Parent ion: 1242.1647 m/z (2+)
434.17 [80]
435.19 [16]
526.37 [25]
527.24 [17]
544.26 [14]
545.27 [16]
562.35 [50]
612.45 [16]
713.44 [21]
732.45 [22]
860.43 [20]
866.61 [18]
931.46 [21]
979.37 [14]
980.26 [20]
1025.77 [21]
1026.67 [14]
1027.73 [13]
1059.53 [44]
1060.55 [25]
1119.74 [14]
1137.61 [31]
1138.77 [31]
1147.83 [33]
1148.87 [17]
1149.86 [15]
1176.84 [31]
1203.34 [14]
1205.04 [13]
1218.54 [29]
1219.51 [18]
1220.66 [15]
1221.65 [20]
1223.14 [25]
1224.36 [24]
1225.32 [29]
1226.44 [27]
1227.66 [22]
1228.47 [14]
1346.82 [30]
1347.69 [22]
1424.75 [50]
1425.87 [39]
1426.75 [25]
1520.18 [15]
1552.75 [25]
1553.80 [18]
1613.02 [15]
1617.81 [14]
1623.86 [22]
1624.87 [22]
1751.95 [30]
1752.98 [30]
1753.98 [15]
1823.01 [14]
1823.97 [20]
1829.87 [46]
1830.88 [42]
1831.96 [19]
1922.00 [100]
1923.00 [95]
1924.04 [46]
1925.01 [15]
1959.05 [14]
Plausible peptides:
#1 ADLLIKPDGTITWGAAQAVQPFGN 90%
Modifications: none
Monoisotopic mass: 2482.2856 Da
Mass error: +11.8 ppm
Matched intensity: 63%
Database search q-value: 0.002
Observed mass: 2482.315 Da
Stretches of unproven order: A1-I5, P7-D8, G9-I11, T12-W13, G14-A15, P21-F22, G23-N24
Fragment matches: 434.17 -> y4, 562.35 -> y5, 732.45 -> y7, 860.43 -> y8, 931.46 -> y9, 1059.53 -> y11, 1346.82 -> y13, 1617.81 -> y16, 1829.87 -> y18, 526.37 -> b5, 866.61 -> b8, 1137.61 -> b11, 1424.75 -> b13, 1552.75 -> b15, 1623.86 -> b16, 1751.95 -> b17, 1823.01 -> b18, 1922.00 -> b19, 1025.77 -> b20++, 1147.83 -> b22++, 544.26 -> y5-H2O, 545.27 -> y5-NH3, 1119.74 -> b11-H2O, 1221.65 -> b12-NH3, 435.19 -> y4 isotope, 1060.55 -> y11 isotope, 1347.69 -> y13 isotope, 1425.87 -> b13 isotope, 1553.80 -> b15 isotope, 1624.87 -> b16 isotope, 1752.98 -> b17 isotope, 1830.88 -> y18 isotope, 1923.00 -> b19 isotope

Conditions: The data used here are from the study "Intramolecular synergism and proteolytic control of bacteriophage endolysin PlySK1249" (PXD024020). The study covers Streptococcus agalactiae FSL S3-026 and Streptococcus dysgalactiae subsp. equisimilis SK1249. The proteins were cleaved with trypsin. MS2 resolution: low (0.5 m/z tolerance).